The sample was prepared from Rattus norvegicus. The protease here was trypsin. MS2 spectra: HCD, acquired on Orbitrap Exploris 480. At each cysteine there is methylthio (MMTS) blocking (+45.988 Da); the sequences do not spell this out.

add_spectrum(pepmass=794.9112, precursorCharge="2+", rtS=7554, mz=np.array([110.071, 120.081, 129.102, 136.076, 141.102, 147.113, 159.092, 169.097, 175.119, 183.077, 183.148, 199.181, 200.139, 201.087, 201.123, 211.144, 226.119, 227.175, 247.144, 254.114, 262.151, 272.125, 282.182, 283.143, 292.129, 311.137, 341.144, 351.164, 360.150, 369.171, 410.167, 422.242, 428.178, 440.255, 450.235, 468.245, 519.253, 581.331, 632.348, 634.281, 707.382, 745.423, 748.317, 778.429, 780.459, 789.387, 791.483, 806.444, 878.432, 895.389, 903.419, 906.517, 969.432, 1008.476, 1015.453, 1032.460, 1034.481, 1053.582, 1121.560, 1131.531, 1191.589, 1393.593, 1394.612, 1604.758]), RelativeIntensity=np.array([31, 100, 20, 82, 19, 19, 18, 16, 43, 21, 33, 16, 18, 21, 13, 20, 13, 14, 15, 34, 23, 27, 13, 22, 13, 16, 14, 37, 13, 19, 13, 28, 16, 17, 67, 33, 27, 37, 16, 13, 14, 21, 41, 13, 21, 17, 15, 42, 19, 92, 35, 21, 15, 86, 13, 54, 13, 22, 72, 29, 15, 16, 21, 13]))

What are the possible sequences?
  [Gln->pyro-Glu]-QGLSVLLFNDGTEGR (0.90)

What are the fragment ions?
m/z 120.08: immonium F
m/z 175.12: y1
m/z 351.16: b4-H2O
m/z 450.24: b5-H2O
m/z 468.25: b5
m/z 519.25: y5
m/z 581.33: b6
m/z 634.28: y6
m/z 748.32: y7
m/z 895.39: y8
m/z 1008.48: y9
m/z 1121.56: y10

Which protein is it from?
Phosphoacetylglucosamine mutase (Pgm3, A6I1U8), residues 230 to 244.

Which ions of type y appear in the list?
y1, y5, y6, y7, y8, y9 and y10.

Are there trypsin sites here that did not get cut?
No missed cleavages.

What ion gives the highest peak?
The identity of the m/z 120.081 peak is immonium F: the immonium ion of phenylalanine.